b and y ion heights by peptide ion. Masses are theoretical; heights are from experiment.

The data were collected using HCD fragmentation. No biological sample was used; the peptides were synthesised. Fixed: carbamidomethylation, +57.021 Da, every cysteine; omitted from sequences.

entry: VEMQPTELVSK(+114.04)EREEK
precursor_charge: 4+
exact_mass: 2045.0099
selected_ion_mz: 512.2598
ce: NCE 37
peakList:
  147.113: 240  # y1
  203.103: 40  # y3(2+)
  229.118: 750  # b2
  276.155: 120  # y2
  360.159: 190  # b3
  466.743: 90  # y6(2+)
  488.217: 240  # b4
  510.259: 650  # y7(2+)
  520.274: 90  # y12(3+)
  559.794: 540  # y8(2+)
  561.299: 200  # y4
  585.270: 30  # b5
  616.336: 400  # y9(2+)
  680.857: 170  # y10(2+)
  690.342: 290  # y5
  731.381: 130  # y11(2+)
  779.907: 140  # y12(2+)
  815.360: 60  # b7
  932.480: 200  # y6
  1019.512: 1000  # y7
  1118.580: 350  # y8
  1231.664: 60  # y9
  1360.707: 40  # y10

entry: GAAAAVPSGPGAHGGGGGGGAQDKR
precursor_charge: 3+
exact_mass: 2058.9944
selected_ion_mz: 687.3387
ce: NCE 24
peakList:
  200.103: 30  # b3
  271.140: 40  # b4
  303.214: 20  # y2
  342.177: 130  # b5
  441.246: 210  # b6
  718.343: 10  # y17(2+)
  761.859: 10  # y18(2+)
  810.385: 1000  # y19(2+)
  859.919: 120  # y20(2+)
  895.438: 80  # y21(2+)
  930.957: 20  # y22(2+)

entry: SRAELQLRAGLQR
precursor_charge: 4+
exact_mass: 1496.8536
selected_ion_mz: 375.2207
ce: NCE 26
peakList:
  158.092: 20  # b3(2+)
  175.119: 70  # y1
  222.614: 50  # b4(2+)
  244.140: 80  # b2
  279.156: 20  # b5(2+)
  303.178: 90  # y2
  315.178: 100  # b3
  350.714: 90  # y6(2+)
  407.256: 1000  # y7(2+)
  444.220: 720  # b4
  470.948: 20  # y12(3+)
  471.286: 830  # y8(2+)
  473.283: 40  # y4
  527.828: 130  # y9(2+)
  541.807: 100  # b10(2+)
  544.320: 60  # y5
  557.304: 170  # b5
  685.363: 20  # b6

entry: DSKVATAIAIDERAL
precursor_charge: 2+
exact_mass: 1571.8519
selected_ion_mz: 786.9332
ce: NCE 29
peakList:
  331.161: 150  # b3
  359.240: 50  # y3
  394.219: 10  # y7(2+)
  430.230: 310  # b4
  488.283: 300  # y4
  501.267: 170  # b5
  602.314: 70  # b6
  603.310: 120  # y5
  673.352: 70  # b7
  685.904: 100  # y13(2+)
  716.394: 120  # y6
  721.386: 20  # b14(2+)
  729.420: 90  # y14(2+)
  786.436: 440  # b8
  787.431: 1000  # y7
  857.473: 40  # b9
  900.515: 290  # y8
  970.557: 20  # b10
  971.552: 260  # y9
  1072.600: 420  # y10
  1085.584: 40  # b11
  1143.637: 740  # y11
  1242.705: 290  # y12

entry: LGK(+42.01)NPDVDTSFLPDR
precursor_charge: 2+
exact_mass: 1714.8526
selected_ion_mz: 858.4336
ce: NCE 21
peakList:
  175.119: 60  # y1
  341.218: 420  # b3
  387.199: 860  # y3
  455.261: 690  # b4
  500.283: 240  # y4
  631.307: 50  # y11(2+)
  647.351: 70  # y5
  667.341: 60  # b6
  688.328: 70  # y12(2+)
  734.383: 100  # y6
  766.409: 130  # b7
  773.381: 210  # y13(2+)
  801.892: 80  # y14(2+)
  835.431: 150  # y7
  881.436: 80  # b8
  950.458: 330  # y8
  982.484: 40  # b9
  1049.526: 100  # y9
  1069.516: 30  # b10
  1164.553: 50  # y10
  1216.584: 90  # b11
  1261.606: 1000  # y11
  1329.668: 320  # b12
  1375.649: 330  # y12
  1541.748: 20  # b14

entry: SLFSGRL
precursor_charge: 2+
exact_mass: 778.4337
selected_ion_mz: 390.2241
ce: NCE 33
peakList:
  201.123: 130  # b2
  288.203: 20  # y2
  345.224: 80  # y3
  432.257: 440  # y4
  579.325: 1000  # y5

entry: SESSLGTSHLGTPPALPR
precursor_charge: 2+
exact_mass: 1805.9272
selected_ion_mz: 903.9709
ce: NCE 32
peakList:
  175.119: 50  # y1
  217.082: 150  # b2
  272.172: 240  # y2
  304.114: 50  # b3
  385.256: 80  # y3
  391.146: 50  # b4
  456.293: 20  # y4
  504.230: 20  # b5
  529.809: 70  # y10(2+)
  553.346: 100  # y5
  573.325: 30  # y11(2+)
  623.849: 20  # y12(2+)
  650.398: 1000  # y6
  652.359: 120  # y13(2+)
  662.299: 20  # b7
  708.902: 70  # y14(2+)
  751.446: 140  # y7
  752.418: 90  # y15(2+)
  795.934: 120  # y16(2+)
  808.468: 860  # y8
  860.455: 10  # y17(2+)
  886.390: 160  # b9
  921.552: 430  # y9
  999.474: 150  # b10
  1056.496: 70  # b11
  1058.611: 270  # y10
  1145.643: 240  # y11
  1157.543: 170  # b12
  1246.690: 120  # y12
  1303.712: 320  # y13
  1416.796: 50  # y14
  1422.686: 20  # b15
  1503.828: 20  # y15
  1535.770: 30  # b16
  1590.860: 20  # y16

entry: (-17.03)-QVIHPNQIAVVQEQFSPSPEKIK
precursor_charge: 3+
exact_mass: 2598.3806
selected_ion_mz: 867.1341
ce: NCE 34
peakList:
  147.113: 320  # y1
  211.108: 70  # b2
  260.197: 160  # y2
  388.292: 220  # y3
  399.740: 60  # y7(2+)
  400.706: 210  # b7(2+)
  443.256: 170  # y8(2+)
  457.248: 160  # b8(2+)
  461.251: 490  # b4
  492.767: 240  # b9(2+)
  542.301: 80  # b10(2+)
  614.387: 620  # y5
  672.346: 210  # b6
  701.419: 100  # y6
  798.472: 710  # y7
  800.405: 740  # b7
  885.504: 480  # y8
  913.489: 510  # b8
  984.526: 1000  # b9
  1032.572: 370  # y9
  1083.595: 780  # b10
  1160.631: 110  # y10
  1182.663: 360  # b11
  1289.674: 150  # y11
  1417.732: 100  # y12

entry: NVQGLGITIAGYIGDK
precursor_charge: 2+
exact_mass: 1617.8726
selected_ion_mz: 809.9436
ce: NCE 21
peakList:
  214.119: 220  # b2
  319.161: 180  # y3
  342.177: 260  # b3
  399.199: 180  # b4
  432.245: 130  # y4
  512.283: 270  # b5
  569.304: 140  # b6
  595.309: 60  # y5
  652.330: 230  # y6
  682.388: 200  # b7
  703.388: 890  # y14(2+)
  723.367: 360  # y7
  836.451: 170  # y8
  896.520: 50  # b9
  937.499: 660  # y9
  967.557: 120  # b10
  1050.583: 210  # y10
  1107.604: 1000  # y11
  1187.642: 50  # b12
  1220.688: 120  # y12
  1277.710: 540  # y13
  1300.726: 70  # b13
  1405.769: 240  # y14

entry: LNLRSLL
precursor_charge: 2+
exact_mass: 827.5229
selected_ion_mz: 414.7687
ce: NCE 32
peakList:
  132.102: 220  # y1
  228.134: 150  # b2
  488.319: 190  # y4
  497.319: 50  # b4
  584.352: 150  # b5
  601.403: 650  # y5
  697.436: 140  # b6
  715.446: 1000  # y6

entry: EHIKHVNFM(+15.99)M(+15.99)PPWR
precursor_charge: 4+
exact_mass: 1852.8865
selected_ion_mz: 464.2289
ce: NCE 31
peakList:
  175.119: 160  # y1
  229.629: 20  # y3(2+)
  267.109: 140  # b2
  278.156: 160  # y4(2+)
  335.847: 30  # b8(3+)
  361.198: 130  # y2
  372.711: 20  # b6(2+)
  380.193: 70  # b3
  384.859: 110  # b9(3+)
  429.733: 40  # b7(2+)
  458.251: 780  # y3
  492.241: 50  # y11(3+)
  503.267: 390  # b8(2+)
  555.304: 1000  # y4
  576.785: 230  # b9(2+)
  650.302: 30  # b10(2+)
  702.339: 40  # y5
  744.415: 20  # b6
  1005.526: 10  # b8

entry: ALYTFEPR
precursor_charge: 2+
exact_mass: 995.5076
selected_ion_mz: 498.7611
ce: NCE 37
peakList:
  175.119: 120  # y1
  185.128: 190  # b2
  272.172: 1000  # y2
  348.192: 10  # b3
  401.214: 70  # y3
  548.283: 340  # y4
  649.330: 490  # y5
  812.394: 450  # y6